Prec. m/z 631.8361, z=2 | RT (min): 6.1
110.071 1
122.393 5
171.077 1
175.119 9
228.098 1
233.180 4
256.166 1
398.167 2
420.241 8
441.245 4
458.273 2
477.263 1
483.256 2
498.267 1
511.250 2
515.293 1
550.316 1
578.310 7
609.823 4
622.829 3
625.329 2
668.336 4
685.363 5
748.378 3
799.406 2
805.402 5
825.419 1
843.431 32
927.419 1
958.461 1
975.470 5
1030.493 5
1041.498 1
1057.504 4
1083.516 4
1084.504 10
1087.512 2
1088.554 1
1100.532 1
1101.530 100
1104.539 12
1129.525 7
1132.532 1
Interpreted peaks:
m/z 175.12: y1
m/z 458.27: y4
m/z 515.29: y5
m/z 685.36: y7
m/z 843.43: y9
m/z 420.24: b1
m/z 477.26: b2
m/z 578.31: b3
m/z 748.38: b5
m/z 805.40: b6
m/z 975.47: b8
m/z 1088.55: b9
m/z 441.25: y4-NH3
m/z 498.27: y5-NH3
m/z 668.34: y7-NH3
m/z 825.42: y9-H2O
m/z 550.32: a3
m/z 622.83: prec-H2O^2
m/z 228.10: int(P(+15.99)GG)
m/z 398.17: int(P(+15.99)GGP(+15.99)G)
m/z 511.25: int(P(+15.99)GGP(+15.99)GI)
Matches:
#1 (+304.21)-DGTP(+15.99)GGP(+15.99)GIR - 75%
Observed mass: 1261.658 Da

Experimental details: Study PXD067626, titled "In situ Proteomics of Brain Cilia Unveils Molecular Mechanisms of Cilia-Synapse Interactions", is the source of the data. Species of origin: Mus musculus. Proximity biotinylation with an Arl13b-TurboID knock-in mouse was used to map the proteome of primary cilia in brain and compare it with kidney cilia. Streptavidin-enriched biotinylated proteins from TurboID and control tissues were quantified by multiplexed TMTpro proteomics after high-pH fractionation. Sample details: extract: streptavidin-enriched biotinylated proteins; fraction: fraction 4. Digestion protease: trypsin. Acquired with HCD fragmentation.